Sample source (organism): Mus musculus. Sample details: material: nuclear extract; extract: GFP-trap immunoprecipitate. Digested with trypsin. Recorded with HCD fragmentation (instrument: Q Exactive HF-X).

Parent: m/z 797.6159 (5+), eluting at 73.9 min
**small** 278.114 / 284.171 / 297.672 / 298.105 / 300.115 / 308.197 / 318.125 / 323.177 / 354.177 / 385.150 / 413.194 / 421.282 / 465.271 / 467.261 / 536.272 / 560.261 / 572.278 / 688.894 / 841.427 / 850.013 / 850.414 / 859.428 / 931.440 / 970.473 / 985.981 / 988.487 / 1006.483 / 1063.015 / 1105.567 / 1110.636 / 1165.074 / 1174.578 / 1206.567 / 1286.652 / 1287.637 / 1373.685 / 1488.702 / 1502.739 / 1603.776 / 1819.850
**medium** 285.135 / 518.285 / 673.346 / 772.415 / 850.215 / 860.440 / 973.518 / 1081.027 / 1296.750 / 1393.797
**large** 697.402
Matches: {"FHQFLVSETESGNISRQEAVSMIPPLLLNVEPHHK": "fairly high"}
Modifications: none
Formula: C178H279N49O53S
Error: +1.7 ppm
Share of listed intensity explained: 68%
Bond coverage: 13 of 34
Neutral mass: 3983.043 Da
Order taken from the database: F1-H2, S7-E8, T9-A19, V20-I23, P25-L27, N29-E31, P32-H33, H34-K35
Explained peaks: 284.171 -> y(2), 518.285 -> y(4), 860.440 -> y(7), 973.518 -> y(8), 1296.750 -> y(11), 1393.797 -> y(12), 697.402 -> y(12)++, 465.271 -> y(12)+++, 285.135 -> b(2), 413.194 -> b(3), 560.261 -> b(4), 673.346 -> b(5), 772.415 -> b(6), 988.487 -> b(8), 1081.027 -> b(19)++, 688.894 -> y(12)-NH3++, 841.427 -> b(7)-H2O, 970.473 -> b(8)-H2O, 536.272 -> b(9)-H2O++, 1165.074 -> b(21)-H2O++, 308.197 -> internal IPP, 421.282 -> internal IPPL